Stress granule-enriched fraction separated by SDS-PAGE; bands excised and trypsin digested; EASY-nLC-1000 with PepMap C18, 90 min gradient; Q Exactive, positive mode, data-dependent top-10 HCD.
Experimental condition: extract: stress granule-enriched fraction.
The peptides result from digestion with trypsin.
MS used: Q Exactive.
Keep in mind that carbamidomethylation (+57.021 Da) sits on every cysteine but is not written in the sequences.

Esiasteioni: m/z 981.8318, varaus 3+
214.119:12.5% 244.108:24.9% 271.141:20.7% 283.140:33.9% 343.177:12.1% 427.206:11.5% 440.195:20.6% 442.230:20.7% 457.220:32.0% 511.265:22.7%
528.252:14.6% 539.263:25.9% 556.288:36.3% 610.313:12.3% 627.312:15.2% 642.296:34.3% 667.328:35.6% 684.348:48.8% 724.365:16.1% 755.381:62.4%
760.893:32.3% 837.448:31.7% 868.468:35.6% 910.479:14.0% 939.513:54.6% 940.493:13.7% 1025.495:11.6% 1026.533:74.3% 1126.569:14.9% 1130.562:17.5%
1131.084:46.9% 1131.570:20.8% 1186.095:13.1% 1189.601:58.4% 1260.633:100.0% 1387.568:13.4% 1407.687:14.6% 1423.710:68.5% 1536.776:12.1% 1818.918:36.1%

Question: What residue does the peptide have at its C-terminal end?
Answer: R (arginine).

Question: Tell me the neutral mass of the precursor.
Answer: Evaluating 3 × (m/z − 1.00728) gives 2942.474 Da.

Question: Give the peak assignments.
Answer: y3 +HDR at 427.206, y4 +T at 528.252, y5 +N at 642.296, y6 +L at 755.381, y7 +I at 868.468, y8 +A at 939.513, y9 +S at 1026.533, y10 +Y at 1189.601, y11 +A at 1260.633, y12 +Y at 1423.710, y13 +L at 1536.776, y16 +PAN at 1818.918, y19²⁺ +SGS at 1025.495, y21²⁺ +PL at 1130.562, b2 +WG at 244.108, b3 +V at 343.177, b4 +N at 457.220, b5 +V at 556.288, b6 +Q at 684.348, b14 at 1407.687, y22-NH3²⁺ at 1186.095, b4-NH3 at 440.195, b5-NH3 at 539.263, b6-NH3 at 667.328, int(VN) at 214.119, int(GVN) at 271.141, int(PAN) at 283.140, int(PLSGS) at 442.230

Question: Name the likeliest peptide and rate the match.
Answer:
#1 WGVNVQPLSGSPANLYAYSAILNTHDR: confident, 99%

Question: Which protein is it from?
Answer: Serine hydroxymethyltransferase (FUG_LOCUS814, A0A2H3G573, Gibberella zeae), residues 123 to 149.

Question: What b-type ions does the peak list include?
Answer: b2, b3, b4, b5, b6 and b14.

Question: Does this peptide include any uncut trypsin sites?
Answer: It has none.

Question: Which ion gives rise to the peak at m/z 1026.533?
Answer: It is y9 at m/z 1026.533: the last 9 residues (SAILNTHDR), charge 1+.